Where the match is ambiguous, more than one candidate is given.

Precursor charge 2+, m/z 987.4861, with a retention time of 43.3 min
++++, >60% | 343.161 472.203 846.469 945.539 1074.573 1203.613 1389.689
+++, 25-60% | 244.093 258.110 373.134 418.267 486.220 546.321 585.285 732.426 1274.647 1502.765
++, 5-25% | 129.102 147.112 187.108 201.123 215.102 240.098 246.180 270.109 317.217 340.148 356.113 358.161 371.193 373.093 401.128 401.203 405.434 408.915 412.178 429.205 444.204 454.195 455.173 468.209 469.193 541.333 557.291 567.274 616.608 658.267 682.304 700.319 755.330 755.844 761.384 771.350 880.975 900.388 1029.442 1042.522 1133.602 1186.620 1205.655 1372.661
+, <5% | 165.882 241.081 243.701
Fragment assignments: y1-18 at 129.102, y1 at 147.112, a2 at 187.108, b2 at 215.102, internal-QE-18 at 240.098, internal-DQ at 244.093, y2 at 246.180, internal-QE at 258.110, y3 at 317.217, internal-EID-18 at 340.148, b3 at 343.161, internal-EID at 358.161, internal-QEI at 371.193, internal-DQE at 373.134, y4 at 418.267, internal-NSVQ at 429.205, a4 at 444.204, b4-18 at 454.195, b4-17 at 455.173, b4 at 472.203, internal-DQEI at 486.220, y5 at 546.321, a5 at 557.291, b5-18 at 567.274, b5 at 585.285, b6-18 at 682.304, b6 at 700.319, y7 at 732.426, b7 at 771.350, y8 at 846.469, b8 at 900.388, y9 at 945.539, b9 at 1029.442, y10 at 1074.573, y11 at 1203.613, y12 at 1274.647, y13-17 at 1372.661, y13 at 1389.689, y14 at 1502.765
Leading candidate: VDQEIDAEEVNSVQTAVK
Confidence in the match: 99%
Matched intensity: 86%
Protein match: Beta-taxilin (TXLNB, Q8N3L3)
Organism: Homo sapiens
Measured neutral mass: 1972.958 Da
Residues the ladder does not order: V1-D2, S12-V13

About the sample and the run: The sample was taken from Homo sapiens. Fragmented using HCD.